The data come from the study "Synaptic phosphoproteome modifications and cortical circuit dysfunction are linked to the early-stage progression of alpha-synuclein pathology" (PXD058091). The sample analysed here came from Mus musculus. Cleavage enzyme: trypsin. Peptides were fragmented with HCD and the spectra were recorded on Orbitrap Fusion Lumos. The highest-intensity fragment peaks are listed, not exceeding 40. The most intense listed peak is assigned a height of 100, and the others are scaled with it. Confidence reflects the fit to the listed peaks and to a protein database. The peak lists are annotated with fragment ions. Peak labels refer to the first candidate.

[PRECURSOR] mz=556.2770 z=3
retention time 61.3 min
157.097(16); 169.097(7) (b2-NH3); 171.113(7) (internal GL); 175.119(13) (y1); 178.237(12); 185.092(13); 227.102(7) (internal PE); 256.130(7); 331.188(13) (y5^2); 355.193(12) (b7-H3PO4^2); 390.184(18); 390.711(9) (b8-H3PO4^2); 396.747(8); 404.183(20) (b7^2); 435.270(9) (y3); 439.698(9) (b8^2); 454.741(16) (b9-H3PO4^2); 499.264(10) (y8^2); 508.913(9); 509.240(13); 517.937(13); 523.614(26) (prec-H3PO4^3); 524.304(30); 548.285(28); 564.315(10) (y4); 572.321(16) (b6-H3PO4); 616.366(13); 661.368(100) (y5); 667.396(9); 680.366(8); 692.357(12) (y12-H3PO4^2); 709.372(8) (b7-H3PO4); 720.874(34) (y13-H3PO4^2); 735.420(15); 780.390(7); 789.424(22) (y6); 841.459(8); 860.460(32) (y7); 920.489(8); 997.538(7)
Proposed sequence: KGS[Phospho]FGLHAQPEFLR
How sure: 99%
Alternatives: none
Formula: C73H112N21O22P; Monoisotopic mass: 1665.8028 Da; Precursor error: +3.8 ppm; Bond coverage: 7 of 13; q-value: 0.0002; Order taken from the database: K1-L6, F12-L13